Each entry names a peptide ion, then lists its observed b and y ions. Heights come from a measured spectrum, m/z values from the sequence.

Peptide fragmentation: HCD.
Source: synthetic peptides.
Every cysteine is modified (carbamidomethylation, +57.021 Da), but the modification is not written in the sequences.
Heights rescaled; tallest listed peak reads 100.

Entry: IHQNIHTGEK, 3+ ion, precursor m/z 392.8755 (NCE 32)
- 434.2245 100 y4
- 251.1503 87 b2
- 493.2518 83 b4
- 571.2834 62 y5
- 147.1128 57 y1
- 532.2676 40 y9++
- 333.1768 19 y3
- 606.3358 14 b5
- 379.2088 11 b3
- 684.3675 10 y6
- 926.4690 10 y8

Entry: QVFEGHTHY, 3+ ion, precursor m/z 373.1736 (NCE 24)
- 445.6932 100 y7++
- 614.2681 31 y5
- 307.6377 25 y5++
- 372.1590 21 y6++
- 182.0812 19 y1
- 743.3107 13 y6
- 420.1878 12 y3
- 279.1270 10 y4++
- 319.1401 7 y2
- 495.2274 5 y8++
- 557.2466 4 y4
- 228.1343 3 b2
- 468.7198 3 b8++
- 890.3792 2 y7

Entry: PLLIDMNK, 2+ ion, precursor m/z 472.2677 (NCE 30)
- 733.3913 100 y6
- 211.1441 68 b2
- 846.4753 46 y7
- 620.3073 40 y5
- 507.2231 26 y4
- 324.2282 23 b3
- 392.1962 23 y3
- 261.1557 18 y2
- 147.1128 10 y1
- 552.3392 10 b5
- 437.3122 3 b4

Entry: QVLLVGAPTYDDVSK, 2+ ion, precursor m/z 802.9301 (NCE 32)
- 1052.4895 100 y10
- 924.4309 77 y8
- 341.2183 64 b3
- 228.1343 57 b2
- 1151.5579 51 y11
- 454.3024 27 b4
- 1264.6420 23 y12
- 1377.7261 23 y13
- 995.4680 18 y9
- 448.2402 13 y4
- 234.1448 10 y2
- 563.2672 10 y5
- 726.3304 10 y6
- 553.3708 7 b5
- 333.2133 5 y3
- 462.7191 3 y8++
- 827.3781 3 y7
- 147.1128 2 y1
- 681.4294 2 b7
- 610.3923 1 b6

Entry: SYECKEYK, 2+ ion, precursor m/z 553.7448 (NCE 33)
- 856.3869 100 y6
- 310.1761 59 y2
- 147.1128 56 y1
- 727.3444 46 y5
- 251.1026 41 b2
- 510.2288 36 y7++
- 797.3134 22 b6
- 567.3137 15 y4
- 439.2187 13 y3
- 428.6971 8 y6++
- 960.3768 8 b7
- 540.1759 5 b4

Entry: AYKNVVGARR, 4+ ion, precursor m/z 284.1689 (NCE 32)
- 175.1190 100 y1
- 230.1430 56 y4++
- 386.2328 48 y7++
- 279.6772 46 y5++
- 459.2786 25 y4
- 329.2114 23 y6++
- 558.3470 21 y5
- 450.2803 10 y8++
- 477.2456 10 b4